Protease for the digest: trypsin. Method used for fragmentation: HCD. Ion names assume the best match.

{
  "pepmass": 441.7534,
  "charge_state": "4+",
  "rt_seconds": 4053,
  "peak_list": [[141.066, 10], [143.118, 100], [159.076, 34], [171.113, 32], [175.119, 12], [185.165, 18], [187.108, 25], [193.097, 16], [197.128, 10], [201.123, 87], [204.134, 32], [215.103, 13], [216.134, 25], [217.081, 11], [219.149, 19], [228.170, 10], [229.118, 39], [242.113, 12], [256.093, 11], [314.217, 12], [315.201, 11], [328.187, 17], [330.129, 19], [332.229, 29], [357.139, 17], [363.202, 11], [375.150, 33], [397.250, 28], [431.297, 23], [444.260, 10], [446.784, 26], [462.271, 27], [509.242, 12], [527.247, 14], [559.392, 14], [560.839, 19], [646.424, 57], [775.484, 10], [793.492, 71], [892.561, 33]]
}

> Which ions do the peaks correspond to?
204.134: y2, 332.229: y3, 431.297: y4, 559.392: y5, 646.424: y6, 793.492: y7, 397.250: y7++, 892.561: y8, 446.784: y8++, 560.839: y10++, 171.113: b2, 187.108: y2-NH3, 314.217: y3-H2O, 315.201: y3-NH3, 775.484: y7-H2O, 527.247: b6-H2O, 143.118: a2, 141.066: internal TG-H2O, 159.076: internal TG, 201.123: internal VT, 215.103: internal DV, 216.134: internal SK, 217.081: internal TD, 228.170: internal KV, 229.118: internal DI, 328.187: internal VDI, 330.129: internal DVD, 363.202: internal FSK, 375.150: internal TGTD, 462.271: internal VFSK

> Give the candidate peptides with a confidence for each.
AVTGTDVDIVFSKVKGK
Confidence: 99%

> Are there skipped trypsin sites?
2 missed: after K13 and K15.

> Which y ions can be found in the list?
y2, y3, y4, y5, y6, y7, y8 and y10.

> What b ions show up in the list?
b2.